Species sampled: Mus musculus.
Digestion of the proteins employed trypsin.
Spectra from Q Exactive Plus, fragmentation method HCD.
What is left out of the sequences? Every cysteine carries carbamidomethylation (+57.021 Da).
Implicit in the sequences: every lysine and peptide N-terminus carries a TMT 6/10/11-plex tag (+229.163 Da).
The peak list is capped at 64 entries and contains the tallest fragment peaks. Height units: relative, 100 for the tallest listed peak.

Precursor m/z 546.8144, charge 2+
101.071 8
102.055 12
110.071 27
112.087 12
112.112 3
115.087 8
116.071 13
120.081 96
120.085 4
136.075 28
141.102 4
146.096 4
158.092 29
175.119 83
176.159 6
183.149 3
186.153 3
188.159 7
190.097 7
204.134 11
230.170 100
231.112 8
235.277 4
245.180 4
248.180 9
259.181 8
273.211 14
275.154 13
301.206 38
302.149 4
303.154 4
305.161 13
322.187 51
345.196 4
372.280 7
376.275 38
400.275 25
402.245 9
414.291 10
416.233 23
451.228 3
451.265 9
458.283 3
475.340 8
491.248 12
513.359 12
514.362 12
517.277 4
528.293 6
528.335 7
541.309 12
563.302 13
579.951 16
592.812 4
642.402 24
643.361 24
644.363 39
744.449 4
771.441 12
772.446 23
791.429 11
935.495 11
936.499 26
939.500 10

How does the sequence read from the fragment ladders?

A precursor at m/z 546.8144 with charge 2+ means a neutral mass of 1091.614 Da.

y series read C-terminus first; origin at water plus a proton (19.018):
y1 175.119: +156.101 = R
y2 322.187: +147.068 = F
y3 451.228: +129.041 = E
Final y -> MH+: 641.39 = a gap, left open

Start at 1.007 (a proton) and follow the b series from the N-terminus:
b1 301.206: +300.199 = A with the terminal +229.16
b2 400.275: +99.069 = V
b3 513.359: +113.084 = L/I
b4 642.402: +129.043 = E
b5 771.441: +129.039 = E
Subtract the last b ion from the whole peptide (MH+, less water): 303.17 = a gap (could be F + R, in either order)

matched_peptide = AVIEEFR; calculated_mass = 1091.618 Da. These steps cannot tell L from I.

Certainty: 98%
Fragment annotation: Imm-E 102.055, Imm-R-NH3 112.087, Imm-F 120.081, y1-NH3 158.092, y1 175.119, whole tag 230.170, a1 273.211, b1 301.206, y2-NH3 305.161, y2 322.187, a2 372.280, b2 400.275, y3 451.228, b3 513.359, b4 642.402, b5 771.441